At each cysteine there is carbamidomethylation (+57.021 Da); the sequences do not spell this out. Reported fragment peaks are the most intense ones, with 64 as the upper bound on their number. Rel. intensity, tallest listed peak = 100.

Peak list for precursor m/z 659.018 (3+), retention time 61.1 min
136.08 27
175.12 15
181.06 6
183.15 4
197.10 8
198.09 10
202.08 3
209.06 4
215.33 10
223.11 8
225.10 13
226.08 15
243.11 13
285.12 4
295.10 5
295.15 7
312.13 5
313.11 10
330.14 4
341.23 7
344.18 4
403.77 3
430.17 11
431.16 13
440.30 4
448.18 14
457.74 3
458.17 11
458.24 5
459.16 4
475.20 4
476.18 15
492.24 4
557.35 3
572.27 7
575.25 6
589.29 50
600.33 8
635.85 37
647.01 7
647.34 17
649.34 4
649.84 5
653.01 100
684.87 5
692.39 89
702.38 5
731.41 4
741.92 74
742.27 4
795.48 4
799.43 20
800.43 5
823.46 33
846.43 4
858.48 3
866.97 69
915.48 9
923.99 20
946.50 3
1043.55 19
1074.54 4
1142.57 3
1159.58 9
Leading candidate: QNSYVLARPFPLPSTER
ID confidence: 99%
Modified residues: none
Calculated monoisotopic mass: 1974.0323 Da
Taxon: Saccharomyces cerevisiae
Neutral mass: 1974.032 Da
Order not fixed by the main ion series: S14-E16
Assigned peaks:
653.01	parent-H2O+++
692.39	y12++
741.92	y13++
866.97	y15++
589.29	y5
635.85	y11++
823.46	y14++
136.08	imm(Y)
923.99	y16++
799.43	y7
1043.55	y9
175.12	y1
226.08	b2-NH3
476.18	b4-NH3
225.10	b2-H2O
243.11	b2
313.11	b3-NH3
915.48	b8-NH3
1159.58	b10-NH3
600.33	y10++
341.23	int LAR
572.27	y5-NH3
295.15	y5++
575.25	b5-NH3
312.13	b3-H2O
458.24	b8-NH3++
684.87	b12-H2O++
702.38	y6
330.14	b3
475.20	b4-H2O
440.30	int VLAR
492.24	y4
457.74	b8-H2O++
946.50	y8
202.08	int NS

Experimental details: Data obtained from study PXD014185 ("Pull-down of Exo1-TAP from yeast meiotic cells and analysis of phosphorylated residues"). Material from Saccharomyces cerevisiae was analysed. The sample: strain: VBD2070; material: meiotic cells; genotype: ndt80 deletion, Exo1-TAP, inducible CDC5; treatment: CDC5 induction; time: 8 h 15 min in meiosis (1 h 15 min after CDC5 induction); medium: sporulation medium; extract: Exo1-TAP pull-down, excised gel band. Cleavage enzyme: trypsin. Acquisition: HCD on Q Exactive HF-X.